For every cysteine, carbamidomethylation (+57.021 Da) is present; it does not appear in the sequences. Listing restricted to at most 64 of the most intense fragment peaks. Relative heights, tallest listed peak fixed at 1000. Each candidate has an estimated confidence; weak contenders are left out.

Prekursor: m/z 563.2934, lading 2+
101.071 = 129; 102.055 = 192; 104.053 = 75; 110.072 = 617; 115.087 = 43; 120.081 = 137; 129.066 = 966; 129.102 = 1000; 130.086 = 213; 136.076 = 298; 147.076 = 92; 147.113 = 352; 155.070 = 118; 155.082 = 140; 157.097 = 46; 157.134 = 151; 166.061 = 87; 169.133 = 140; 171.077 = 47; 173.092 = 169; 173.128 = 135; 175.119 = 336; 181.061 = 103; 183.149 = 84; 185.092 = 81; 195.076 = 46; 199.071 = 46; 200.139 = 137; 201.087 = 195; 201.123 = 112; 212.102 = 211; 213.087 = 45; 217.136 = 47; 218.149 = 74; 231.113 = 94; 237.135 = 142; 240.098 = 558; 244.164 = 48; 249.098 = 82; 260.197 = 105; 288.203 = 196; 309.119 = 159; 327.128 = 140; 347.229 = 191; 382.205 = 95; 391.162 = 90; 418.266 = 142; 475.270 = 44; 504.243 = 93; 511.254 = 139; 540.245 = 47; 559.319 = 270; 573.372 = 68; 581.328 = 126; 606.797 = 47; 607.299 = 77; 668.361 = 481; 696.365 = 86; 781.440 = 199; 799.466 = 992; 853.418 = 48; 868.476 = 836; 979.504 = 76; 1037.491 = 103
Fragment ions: 101.071 -> imm Q | 102.055 -> a1 | 129.102 -> y1-H2O | 130.086 -> y1-NH3 | 136.076 -> imm Y | 147.113 -> y1 | 240.098 -> b2-H2O | 260.197 -> y2 | 327.128 -> b3-H2O | 347.229 -> y3 | 418.266 -> y4 | 581.328 -> y5 | 668.361 -> y6 | 781.440 -> y7 | 868.476 -> y8 | 979.504 -> y9-NH3
Rank 1: [Acetyl]-SQSLSYASLK
Match confidence: 99%
Also possible: none found
PTMs: acetylation on the N-terminus; Elemental formula: C49H80N12O18; Theoretical neutral mass: 1124.5714 Da; Precursor mass error: +0.8 ppm; Share of listed intensity explained: 40%; Bond coverage: 8 of 9; Species: Homo sapiens; Order taken from the database: S1-Q2

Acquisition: Sample origin: Homo sapiens. Sample conditions: material: ejaculated spermatozoa. For digestion, trypsin was used. Fragmentation method: HCD.